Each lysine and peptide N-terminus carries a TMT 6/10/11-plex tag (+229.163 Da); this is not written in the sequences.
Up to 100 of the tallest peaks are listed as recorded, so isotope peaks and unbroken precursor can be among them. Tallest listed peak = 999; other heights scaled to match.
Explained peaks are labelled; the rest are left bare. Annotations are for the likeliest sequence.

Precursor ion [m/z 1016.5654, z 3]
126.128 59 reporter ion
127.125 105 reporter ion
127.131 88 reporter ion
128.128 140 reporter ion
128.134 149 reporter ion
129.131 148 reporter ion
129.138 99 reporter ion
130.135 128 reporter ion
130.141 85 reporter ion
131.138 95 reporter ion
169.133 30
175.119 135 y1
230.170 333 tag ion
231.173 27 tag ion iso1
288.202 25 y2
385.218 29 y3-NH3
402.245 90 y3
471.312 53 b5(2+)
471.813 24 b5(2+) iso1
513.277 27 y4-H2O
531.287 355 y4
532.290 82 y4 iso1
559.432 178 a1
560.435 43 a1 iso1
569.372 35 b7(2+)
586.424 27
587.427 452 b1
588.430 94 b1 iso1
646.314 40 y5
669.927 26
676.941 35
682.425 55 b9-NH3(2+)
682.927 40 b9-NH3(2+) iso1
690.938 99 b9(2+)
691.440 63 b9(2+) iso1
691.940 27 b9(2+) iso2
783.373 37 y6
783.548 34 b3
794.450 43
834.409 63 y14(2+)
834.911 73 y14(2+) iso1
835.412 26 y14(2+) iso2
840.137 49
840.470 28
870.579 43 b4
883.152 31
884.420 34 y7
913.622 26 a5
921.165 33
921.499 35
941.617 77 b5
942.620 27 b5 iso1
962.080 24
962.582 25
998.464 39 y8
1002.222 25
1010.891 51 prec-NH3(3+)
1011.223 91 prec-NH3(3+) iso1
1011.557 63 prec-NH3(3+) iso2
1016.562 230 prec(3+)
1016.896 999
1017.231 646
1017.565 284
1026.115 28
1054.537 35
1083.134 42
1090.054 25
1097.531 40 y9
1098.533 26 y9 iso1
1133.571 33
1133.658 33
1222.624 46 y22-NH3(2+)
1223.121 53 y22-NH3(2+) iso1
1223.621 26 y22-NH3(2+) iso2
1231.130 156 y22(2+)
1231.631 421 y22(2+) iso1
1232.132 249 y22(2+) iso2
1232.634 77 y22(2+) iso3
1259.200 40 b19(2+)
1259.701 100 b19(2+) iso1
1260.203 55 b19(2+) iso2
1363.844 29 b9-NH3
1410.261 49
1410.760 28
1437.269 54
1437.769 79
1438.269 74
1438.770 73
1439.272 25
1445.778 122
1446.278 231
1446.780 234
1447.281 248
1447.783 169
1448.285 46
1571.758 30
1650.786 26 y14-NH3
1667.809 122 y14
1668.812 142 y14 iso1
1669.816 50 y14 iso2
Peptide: KPVSAPVSRPPYNVVNTHDENIR, confident, 99%
Modifications: only the fixed ones
Calculated monoisotopic mass: 3046.6718 Da
Error: +0.8 ppm
Intensity explained: 60%
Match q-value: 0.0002
Protein match: Z band alternatively spliced PDZ-motif protein 66, isoform E (Zasp66, Q8IQB4)
Position in protein: 390-412
Organism: Drosophila melanogaster
Observed mass: 3046.674 Da
Residues whose order the peaks leave open: P2-V3, P6-V7, S8-R9, P10-V14

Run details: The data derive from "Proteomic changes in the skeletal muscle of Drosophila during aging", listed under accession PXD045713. Derived from Drosophila melanogaster. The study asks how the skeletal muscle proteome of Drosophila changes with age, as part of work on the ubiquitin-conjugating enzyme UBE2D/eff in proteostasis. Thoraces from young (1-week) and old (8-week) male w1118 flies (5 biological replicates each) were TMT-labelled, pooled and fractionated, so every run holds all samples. Sample conditions: run type: fraction series; strain: w1118; material: thorax (skeletal muscle), male; mixed conditions: age 1 week and 8 weeks; fraction: 1. The protease here was trypsin. Instrument used: Orbitrap Fusion. Fragmentation used: HCD.